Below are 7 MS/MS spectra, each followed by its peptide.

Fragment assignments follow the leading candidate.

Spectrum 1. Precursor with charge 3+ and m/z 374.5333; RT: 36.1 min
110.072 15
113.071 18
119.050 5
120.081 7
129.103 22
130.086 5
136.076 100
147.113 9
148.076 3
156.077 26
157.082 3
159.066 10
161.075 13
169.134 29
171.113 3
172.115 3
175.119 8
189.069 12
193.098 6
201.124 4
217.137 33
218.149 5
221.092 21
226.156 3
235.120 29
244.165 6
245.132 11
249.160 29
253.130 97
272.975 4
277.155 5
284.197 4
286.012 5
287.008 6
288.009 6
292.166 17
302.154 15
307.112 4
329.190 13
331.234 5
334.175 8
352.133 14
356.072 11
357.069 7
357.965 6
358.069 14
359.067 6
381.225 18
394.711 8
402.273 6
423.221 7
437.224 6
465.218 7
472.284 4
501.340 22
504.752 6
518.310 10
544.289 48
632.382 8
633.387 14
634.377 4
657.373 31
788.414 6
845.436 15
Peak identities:
  156.077 y(1)
  253.130 y(2)
  381.225 y(3)
  544.289 y(4)
  657.373 y(5)
  329.190 y(5)++
  788.414 y(6)
  394.711 y(6)++
  845.436 y(7)
  423.221 y(7)++
  504.752 y(8)++
  277.155 b(2)
  334.175 b(3)
  465.218 b(4)
  235.120 y(2)-H2O
  249.160 a(2)
  437.224 a(4)
  161.075 int(GM-CO)
  189.069 int(GM)
  193.098 int(YG-CO)
  217.137 int(MI-CO)
  221.092 int(YG)
  226.156 int(KP)
  245.132 int(MI)
  292.166 int(YK)
  302.154 int(GMI)
  352.133 int(YGM)
  110.072 imm. H
  136.076 imm. Y
  157.082 y(1) 13C
Best hit: LYGMIYKPH, 95%

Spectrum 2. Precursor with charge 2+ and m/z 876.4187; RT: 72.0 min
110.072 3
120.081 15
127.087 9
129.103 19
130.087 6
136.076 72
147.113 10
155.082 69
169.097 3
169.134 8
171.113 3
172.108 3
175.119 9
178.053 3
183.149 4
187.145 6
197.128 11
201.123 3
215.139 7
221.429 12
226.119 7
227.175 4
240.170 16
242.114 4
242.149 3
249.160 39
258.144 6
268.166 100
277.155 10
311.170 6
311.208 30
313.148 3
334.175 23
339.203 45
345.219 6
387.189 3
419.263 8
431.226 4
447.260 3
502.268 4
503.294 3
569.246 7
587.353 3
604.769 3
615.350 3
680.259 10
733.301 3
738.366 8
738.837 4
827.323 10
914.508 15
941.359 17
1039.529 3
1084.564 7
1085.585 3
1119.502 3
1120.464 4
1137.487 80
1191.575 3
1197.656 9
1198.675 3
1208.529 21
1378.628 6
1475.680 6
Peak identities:
  147.113 y(1)
  680.259 y(5)
  827.323 y(6)
  941.359 y(7)
  1137.487 y(9)
  569.246 y(9)++
  1208.529 y(10)
  604.769 y(10)++
  1378.628 y(12)
  1475.680 y(13)
  277.155 b(2)
  431.226 b(4)
  615.350 b(6)
  129.103 y(1)-H2O
  130.087 y(1)-NH3
  258.144 y(2)-H2O
  387.189 y(3)-H2O
  1120.464 y(9)-NH3
  249.160 a(2)
  587.353 a(6)
  242.149 int(GLA)
  268.166 int(LPG)
  311.170 int(PVN)
  339.203 int(PGLA)
  733.301 int(PVNFC(cam)D)
  120.081 imm. F
  136.076 imm. Y
Best hit: YLPGLAPVNFC(cam)DEEK, 99%

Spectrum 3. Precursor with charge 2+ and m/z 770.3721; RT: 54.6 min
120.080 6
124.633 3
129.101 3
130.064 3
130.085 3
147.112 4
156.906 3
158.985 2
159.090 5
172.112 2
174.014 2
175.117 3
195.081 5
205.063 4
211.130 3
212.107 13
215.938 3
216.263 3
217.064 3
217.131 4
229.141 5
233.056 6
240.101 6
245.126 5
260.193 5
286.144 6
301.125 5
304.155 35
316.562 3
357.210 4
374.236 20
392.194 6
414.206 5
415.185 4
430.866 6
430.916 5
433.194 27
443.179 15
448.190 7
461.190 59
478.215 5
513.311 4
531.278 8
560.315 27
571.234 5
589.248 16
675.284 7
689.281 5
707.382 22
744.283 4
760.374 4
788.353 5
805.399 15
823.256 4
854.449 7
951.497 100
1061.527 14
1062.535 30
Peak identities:
  147.112 y(1)
  260.193 y(2)
  374.236 y(3)
  560.315 y(4)
  707.382 y(5)
  854.449 y(6)
  951.497 y(7)
  589.248 b(4)
  129.101 y(1)-H2O
  130.085 y(1)-NH3
  357.210 y(3)-NH3
  1062.535 y(8)-NH3
  571.234 b(4)-H2O
  217.131 int(PF-CO)
  245.126 int(PF)
  301.125 int(WN)
  392.194 int(PFF)
  805.399 int(PFFWNI)
  120.080 imm. F
  159.090 imm. W
Best hit: (carb)-KC(cam)EQPFFWNIK, 98%

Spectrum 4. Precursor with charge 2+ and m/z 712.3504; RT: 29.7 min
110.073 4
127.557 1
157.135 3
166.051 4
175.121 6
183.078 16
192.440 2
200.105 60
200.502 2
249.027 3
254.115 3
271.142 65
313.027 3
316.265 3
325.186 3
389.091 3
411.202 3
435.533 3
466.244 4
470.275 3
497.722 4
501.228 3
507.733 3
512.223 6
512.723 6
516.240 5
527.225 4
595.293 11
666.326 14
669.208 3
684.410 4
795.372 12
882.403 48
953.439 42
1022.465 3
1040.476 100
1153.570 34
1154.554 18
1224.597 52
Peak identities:
  175.121 y(1)
  466.244 y(3)
  595.293 y(4)
  666.326 y(5)
  795.372 y(6)
  882.403 y(7)
  953.439 y(8)
  1040.476 y(9)
  1153.570 y(10)
  1224.597 y(11)
  200.105 b(2)
  271.142 b(3)
  1022.465 y(9)-H2O
  512.223 y(9)-NH3++
  183.078 b(2)-NH3
  254.115 b(3)-NH3
  512.723 y(9)-NH3++ 13C
Best hit: AQALSASEAEYQR, 99%

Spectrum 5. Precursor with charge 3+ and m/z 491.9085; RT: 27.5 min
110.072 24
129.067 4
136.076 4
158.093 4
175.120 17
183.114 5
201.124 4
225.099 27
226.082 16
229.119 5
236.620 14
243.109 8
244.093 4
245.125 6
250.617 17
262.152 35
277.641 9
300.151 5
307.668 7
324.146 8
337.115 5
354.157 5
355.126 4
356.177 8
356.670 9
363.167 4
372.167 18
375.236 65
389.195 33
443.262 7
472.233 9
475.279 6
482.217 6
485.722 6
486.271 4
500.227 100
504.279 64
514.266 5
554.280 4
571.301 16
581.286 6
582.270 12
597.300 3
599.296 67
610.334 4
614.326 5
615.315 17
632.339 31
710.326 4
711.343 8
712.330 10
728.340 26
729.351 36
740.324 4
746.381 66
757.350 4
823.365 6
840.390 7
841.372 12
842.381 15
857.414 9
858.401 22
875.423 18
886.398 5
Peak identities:
  175.120 y(1)
  262.152 y(2)
  375.236 y(3)
  504.279 y(4)
  632.339 y(5)
  746.381 y(6)
  875.423 y(7)
  225.099 b(2)
  372.167 b(3)
  500.227 b(4)
  250.617 b(4)++
  599.296 b(5)
  300.151 b(5)++
  728.340 b(6)
  842.381 b(7)
  485.722 b(8)++
  158.093 y(1)-NH3
  245.125 y(2)-NH3
  486.271 y(4)-H2O
  614.326 y(5)-H2O
  615.315 y(5)-NH3
  307.668 y(5)-H2O++
  729.351 y(6)-NH3
  857.414 y(7)-H2O
  858.401 y(7)-NH3
  354.157 b(3)-H2O
  482.217 b(4)-H2O
  581.286 b(5)-H2O
  582.270 b(5)-NH3
  710.326 b(6)-H2O
  472.233 a(4)
  571.301 a(5)
  183.114 int(LS-H2O)
  201.124 int(LS)
  226.082 int(EN-H2O)
  229.119 int(VE)
  243.109 int(NQ)
  244.093 int(EN)
  363.167 int(SFQ)
  110.072 imm. H
Best hit: HSFQVENQELSR, 99%

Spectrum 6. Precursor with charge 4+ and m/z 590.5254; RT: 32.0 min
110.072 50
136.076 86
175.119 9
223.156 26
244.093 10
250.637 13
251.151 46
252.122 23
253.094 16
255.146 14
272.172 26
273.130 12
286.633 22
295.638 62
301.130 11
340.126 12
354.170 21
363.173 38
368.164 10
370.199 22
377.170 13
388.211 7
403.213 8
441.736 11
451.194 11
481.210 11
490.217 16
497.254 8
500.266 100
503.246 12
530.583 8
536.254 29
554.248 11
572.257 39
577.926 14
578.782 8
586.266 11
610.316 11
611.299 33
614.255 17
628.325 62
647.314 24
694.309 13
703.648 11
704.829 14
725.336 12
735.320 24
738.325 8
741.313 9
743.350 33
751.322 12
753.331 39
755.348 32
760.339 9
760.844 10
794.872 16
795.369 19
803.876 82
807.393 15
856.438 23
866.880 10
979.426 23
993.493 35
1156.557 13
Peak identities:
  175.119 y(1)
  272.172 y(2)
  403.213 y(3)
  500.266 y(4)
  250.637 y(4)++
  628.325 y(5)
  743.350 y(6)
  856.438 y(7)
  993.493 y(8)
  497.254 y(8)++
  1156.557 y(9)
  578.782 y(9)++
  647.314 y(10)++
  704.829 y(11)++
  755.348 y(12)++
  803.876 y(13)++
  536.254 y(13)+++
  703.648 y(17)+++
  251.151 b(2)
  388.211 b(3)
  252.122 b(4)++
  295.638 b(5)++
  753.331 b(6)
  377.170 b(6)++
  577.926 b(14)+++
  255.146 y(2)-NH3
  611.299 y(5)-NH3
  725.336 y(6)-H2O
  363.173 y(6)-H2O++
  794.872 y(13)-H2O++
  795.369 y(13)-NH3++
  370.199 b(3)-H2O
  572.257 b(5)-H2O
  286.633 b(5)-H2O++
  735.320 b(6)-H2O
  368.164 b(6)-H2O++
  223.156 a(2)
  586.266 prec-NH3++++
  244.093 int(DQ)
  253.094 int(HD)
  301.130 int(HY)
  340.126 int(HDS)
  451.194 int(PTDH)
  614.255 int(PTDHY)
  751.322 int(PTDHYH)
  110.072 imm. H
  136.076 imm. Y
Best hit: HLHDSYPTDHYHLDQPMPR, 99%

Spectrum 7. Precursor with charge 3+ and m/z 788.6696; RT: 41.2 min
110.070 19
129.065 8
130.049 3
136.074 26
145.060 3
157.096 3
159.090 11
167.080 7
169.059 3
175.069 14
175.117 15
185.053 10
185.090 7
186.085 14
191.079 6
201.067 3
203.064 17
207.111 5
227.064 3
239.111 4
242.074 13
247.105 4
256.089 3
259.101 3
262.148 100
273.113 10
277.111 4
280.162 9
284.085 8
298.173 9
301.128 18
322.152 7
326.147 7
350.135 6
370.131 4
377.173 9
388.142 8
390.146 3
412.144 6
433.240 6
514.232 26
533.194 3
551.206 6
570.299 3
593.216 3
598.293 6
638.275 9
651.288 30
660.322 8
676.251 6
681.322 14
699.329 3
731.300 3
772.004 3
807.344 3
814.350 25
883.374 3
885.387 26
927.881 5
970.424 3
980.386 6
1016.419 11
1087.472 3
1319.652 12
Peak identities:
  175.117 y(1)
  262.148 y(2)
  377.173 y(3)
  514.232 y(4)
  651.288 y(5)
  326.147 y(5)++
  814.350 y(6)
  885.387 y(7)
  1016.419 y(8)
  1087.472 y(9)
  130.049 b(1)
  731.300 b(13)-H2O++
  157.096 int(SP-CO)
  167.080 int(SP-H2O)
  175.069 int(DS-CO)
  185.053 int(DS-H2O)
  185.090 int(SP)
  203.064 int(DS)
  239.111 int(HT)
  301.128 int(YH)
  390.146 int(HHD)
  110.070 imm. H
  136.074 imm. Y
Best hit: (ac)-SIYHTMASPC(cam)SAMAYHHDSR, 99%

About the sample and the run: Taxonomy: Homo sapiens. These are HCD spectra.